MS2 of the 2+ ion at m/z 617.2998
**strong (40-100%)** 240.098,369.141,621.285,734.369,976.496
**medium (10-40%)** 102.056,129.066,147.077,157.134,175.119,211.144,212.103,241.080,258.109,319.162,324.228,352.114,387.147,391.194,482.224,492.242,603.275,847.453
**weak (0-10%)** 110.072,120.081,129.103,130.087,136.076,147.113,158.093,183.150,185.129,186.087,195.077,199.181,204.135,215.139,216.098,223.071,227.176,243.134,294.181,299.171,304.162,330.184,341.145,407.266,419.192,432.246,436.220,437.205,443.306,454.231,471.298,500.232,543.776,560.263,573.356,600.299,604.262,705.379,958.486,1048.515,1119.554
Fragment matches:
m/z 175.119: y1
m/z 304.162: y2
m/z 391.194: y3
m/z 492.242: y4
m/z 621.285: y5
m/z 734.369: y6
m/z 847.453: y7
m/z 976.496: y8
m/z 258.109: b2
m/z 387.147: b3
m/z 500.232: b4
m/z 158.093: y1-NH3
m/z 603.275: y5-H2O
m/z 604.262: y5-NH3
m/z 958.486: y8-H2O
m/z 543.776: y9-H2O^2
m/z 240.098: b2-H2O
m/z 241.080: b2-NH3
m/z 369.141: b3-H2O
m/z 482.224: b4-H2O
m/z 102.056: a1
m/z 199.181: LI-CO internal
m/z 215.139: EL-CO internal
m/z 227.176: LI internal
m/z 243.134: EL internal
Proposed peptides:
* EQELIETSER (99%)
Modified residues: none
Mass error: -2.8 ppm
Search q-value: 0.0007
Termini: one end was not made by the enzyme

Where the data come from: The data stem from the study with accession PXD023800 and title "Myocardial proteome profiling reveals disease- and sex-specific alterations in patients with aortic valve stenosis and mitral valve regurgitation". Sample source (organism): Homo sapiens. Conditions of this sample: run type: pooled QC; method: Q Exactive HF-X, label-free data-dependent acquisition, unfractionated. Proteolytic enzyme: trypsin. The data were collected using HCD fragmentation.